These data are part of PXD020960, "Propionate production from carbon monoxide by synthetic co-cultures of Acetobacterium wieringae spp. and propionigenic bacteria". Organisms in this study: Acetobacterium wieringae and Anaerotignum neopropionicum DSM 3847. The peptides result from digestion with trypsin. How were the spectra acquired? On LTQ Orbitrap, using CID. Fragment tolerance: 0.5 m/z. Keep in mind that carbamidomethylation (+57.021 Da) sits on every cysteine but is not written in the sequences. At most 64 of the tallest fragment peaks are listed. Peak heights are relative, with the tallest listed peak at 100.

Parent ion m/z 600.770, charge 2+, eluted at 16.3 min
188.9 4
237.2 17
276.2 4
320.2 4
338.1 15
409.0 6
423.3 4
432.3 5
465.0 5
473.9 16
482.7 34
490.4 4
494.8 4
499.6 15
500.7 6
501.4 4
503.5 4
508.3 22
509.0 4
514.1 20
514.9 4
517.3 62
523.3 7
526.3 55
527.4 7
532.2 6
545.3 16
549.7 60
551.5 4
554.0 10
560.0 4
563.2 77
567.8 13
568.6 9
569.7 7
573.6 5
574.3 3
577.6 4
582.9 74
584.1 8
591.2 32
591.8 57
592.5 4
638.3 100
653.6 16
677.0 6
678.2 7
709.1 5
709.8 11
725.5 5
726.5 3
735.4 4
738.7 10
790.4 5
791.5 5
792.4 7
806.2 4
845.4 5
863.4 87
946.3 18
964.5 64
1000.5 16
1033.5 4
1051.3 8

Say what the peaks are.
237.2 → y2
338.1 → y3
563.2 → y6
678.2 → y7
1000.5 → y10
523.3 → b5
638.3 → b6
735.4 → b7
792.4 → b8
863.4 → b9
964.5 → b10
482.7 → b10²⁺
526.3 → b11²⁺
320.2 → y3-H2O
545.3 → y6-H2O
845.4 → b9-H2O
473.9 → b10-H2O²⁺
1033.5 → b11-H2O
591.8 → p-H2O²⁺

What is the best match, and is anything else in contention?
SIGHQDPGATSM (0.99)

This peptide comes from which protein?
phosphoenolpyruvate--glycerone phosphotransferase (dhaL_1, A0A1F2PKU8, Acetobacterium wieringae), residues 185 to 196 (other genes whose proteins hold it: 1).

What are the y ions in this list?
y2, y3, y6, y7 and y10.